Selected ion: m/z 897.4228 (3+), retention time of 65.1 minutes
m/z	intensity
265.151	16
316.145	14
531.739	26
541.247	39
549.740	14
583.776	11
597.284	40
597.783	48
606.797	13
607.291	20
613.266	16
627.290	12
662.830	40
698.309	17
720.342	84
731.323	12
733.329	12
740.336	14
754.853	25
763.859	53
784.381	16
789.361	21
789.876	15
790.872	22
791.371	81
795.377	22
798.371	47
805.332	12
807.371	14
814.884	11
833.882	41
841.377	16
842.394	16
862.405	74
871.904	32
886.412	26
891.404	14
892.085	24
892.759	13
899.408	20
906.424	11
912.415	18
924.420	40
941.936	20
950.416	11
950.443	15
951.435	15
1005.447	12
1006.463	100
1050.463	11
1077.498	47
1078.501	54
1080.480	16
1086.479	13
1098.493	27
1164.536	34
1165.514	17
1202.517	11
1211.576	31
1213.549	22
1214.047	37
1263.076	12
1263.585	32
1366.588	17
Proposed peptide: LLDHGC[+57.0215]VESSILDSSAGSAPHYEVF, 99%
Molecular formula: C117H176N30O41S
Mass error: +5.0 ppm
Backbone bonds with an ion: 13 of 24
Species: Homo sapiens
Observed mass: 2689.247 Da
Peptide ends: one end was not made by the enzyme
Residues whose order the peaks leave open: L1-V7, G17-S18, P20-E23
Assignments: 265.15 is y2 +VF | 791.37 is y6 | 862.41 is y7 +A | 1006.46 is y9 +GS | 1077.50 is y10 +A | 1164.54 is y11 +S | 1366.59 is y13 +DS | 740.34 is y14++ +L | 795.38 is b7 | 924.42 is b8 +E | 1098.49 is b10 +SS | 549.74 is b10++ | 1211.58 is b11 +I | 662.83 is b12++ +L | 720.34 is b13++ +D | 763.86 is b14++ +S | 807.37 is b15++ +S | 950.44 is b19++ | 1213.55 is b23++ | 1263.08 is b24++ +V | 731.32 is y14-H2O++ | 906.42 is b8-H2O | 1080.48 is b10-H2O | 597.28 is b11-H2O++ | 754.85 is b14-H2O++ | 798.37 is b15-H2O++ | 833.88 is b16-H2O++ | 891.40 is parent-H2O+++ | 597.78 is b11-H2O++ iso1 | 1078.50 is y10 iso1 | 1214.05 is b23++ iso1 | 1263.59 is b24++ iso1

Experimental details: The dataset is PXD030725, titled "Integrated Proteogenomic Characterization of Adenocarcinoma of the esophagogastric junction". Sample organism: Homo sapiens. Experimental condition: material: esophagogastric junction tissue. Peptides were generated by digestion with trypsin. Recorded on autoflex.